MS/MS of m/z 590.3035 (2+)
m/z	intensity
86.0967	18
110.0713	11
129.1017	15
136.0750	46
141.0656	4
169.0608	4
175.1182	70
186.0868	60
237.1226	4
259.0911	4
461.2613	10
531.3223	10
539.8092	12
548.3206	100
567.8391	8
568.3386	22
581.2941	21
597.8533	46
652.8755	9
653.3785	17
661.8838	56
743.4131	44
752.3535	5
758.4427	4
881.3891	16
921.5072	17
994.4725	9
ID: EEYNIDKLR
ID confidence: 0.98
PTMs: none; Elemental formula: C51H82N14O18; Precursor mass error: -0.6 ppm; Intensity explained: 31%; Backbone bonds with an ion: 4 of 8
Peak assignments: imm. L/I (86.10) | imm. Y (136.08) | y1 (175.12) | b2 (259.09) | y7^2 (461.26) | y4 (531.32) | parent-H2O^2 (581.29) | y6 (758.44) | y7 (921.51)

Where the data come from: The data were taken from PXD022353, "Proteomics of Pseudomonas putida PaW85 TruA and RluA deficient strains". The biological source of the sample is Pseudomonas putida KT2440. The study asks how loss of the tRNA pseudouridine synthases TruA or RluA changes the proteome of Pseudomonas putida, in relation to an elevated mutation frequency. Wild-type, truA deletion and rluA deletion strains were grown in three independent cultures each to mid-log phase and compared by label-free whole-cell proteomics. The sample: strain: PaW85 (KT2440 isogenic); material: whole cells; genotype: wild type; medium: M9 glucose + casamino acids; time: mid-log phase. Proteins were digested with trypsin. The peptides were measured on LTQ Orbitrap XL.